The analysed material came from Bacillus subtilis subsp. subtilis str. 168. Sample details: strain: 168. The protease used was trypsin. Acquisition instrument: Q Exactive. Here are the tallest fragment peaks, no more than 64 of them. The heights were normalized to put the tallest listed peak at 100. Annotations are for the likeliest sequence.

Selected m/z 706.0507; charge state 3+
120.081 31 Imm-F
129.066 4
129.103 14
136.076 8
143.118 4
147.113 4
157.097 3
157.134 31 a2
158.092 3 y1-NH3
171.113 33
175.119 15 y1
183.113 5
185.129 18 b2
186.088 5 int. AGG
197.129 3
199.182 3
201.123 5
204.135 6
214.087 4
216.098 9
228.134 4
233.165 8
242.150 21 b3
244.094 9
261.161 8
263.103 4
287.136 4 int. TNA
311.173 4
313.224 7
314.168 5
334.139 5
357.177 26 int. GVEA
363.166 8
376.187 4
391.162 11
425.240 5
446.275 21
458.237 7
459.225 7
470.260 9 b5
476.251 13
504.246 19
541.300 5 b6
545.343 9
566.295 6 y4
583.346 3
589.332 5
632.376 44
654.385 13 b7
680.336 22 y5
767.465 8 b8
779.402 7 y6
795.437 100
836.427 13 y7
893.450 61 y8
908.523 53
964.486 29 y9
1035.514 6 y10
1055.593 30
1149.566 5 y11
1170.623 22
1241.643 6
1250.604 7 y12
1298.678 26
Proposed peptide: ALGVEALIVTNAAGGVNTE[Methyl]FR
Estimated probability: 0.85
Calculated monoisotopic mass: 2115.1324 Da | Mass error: -1.0 ppm | Cleavages seen: 16 of 20 | Measured neutral mass: 2115.130 Da | Stretches of unproven order: A1-L2, V4-E5, T18-F20